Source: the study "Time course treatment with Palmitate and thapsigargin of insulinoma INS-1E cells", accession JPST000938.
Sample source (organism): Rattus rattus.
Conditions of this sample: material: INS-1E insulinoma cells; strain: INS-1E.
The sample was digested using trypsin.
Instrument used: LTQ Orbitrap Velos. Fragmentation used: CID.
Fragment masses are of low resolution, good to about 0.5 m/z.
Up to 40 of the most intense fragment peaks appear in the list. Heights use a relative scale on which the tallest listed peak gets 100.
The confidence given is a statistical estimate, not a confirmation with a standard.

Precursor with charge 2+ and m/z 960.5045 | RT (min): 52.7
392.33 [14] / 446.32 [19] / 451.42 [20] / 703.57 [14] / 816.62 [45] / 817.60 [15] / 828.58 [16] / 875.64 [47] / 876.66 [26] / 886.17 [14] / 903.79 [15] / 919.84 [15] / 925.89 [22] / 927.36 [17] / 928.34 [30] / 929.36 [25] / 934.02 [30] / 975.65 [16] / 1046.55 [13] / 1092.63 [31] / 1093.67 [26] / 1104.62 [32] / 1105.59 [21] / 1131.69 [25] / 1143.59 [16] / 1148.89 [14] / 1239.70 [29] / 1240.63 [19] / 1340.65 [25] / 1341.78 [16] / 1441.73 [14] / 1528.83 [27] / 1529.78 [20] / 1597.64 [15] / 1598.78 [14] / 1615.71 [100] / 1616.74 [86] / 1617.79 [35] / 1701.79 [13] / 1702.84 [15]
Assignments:
y4: 446.32
y6: 703.57
y7: 816.62
y9: 1092.63
y10: 1239.70
y11: 1340.65
y12: 1441.73
y13: 1528.83
b1: 392.33
b5: 828.58
b6: 975.65
b7: 1104.62
a2: 451.42
y7 isotope: 817.60
y9 isotope: 1093.67
b7 isotope: 1105.59
y10 isotope: 1240.63
y11 isotope: 1341.78
y13 isotope: 1529.78
ID: (+304.21)-SSTTFFELQESIAR (confidence 0.99)
Formula: C78[13C]7H134N21[15N]O28 | Theoretical neutral mass: 1918.9943 Da | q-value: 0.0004 | From protein: Deubiquitinating protein VCPIP1 (Vcpip1, Q8CF97) | Protein positions: 792-805 | Measured neutral mass: 1918.994 Da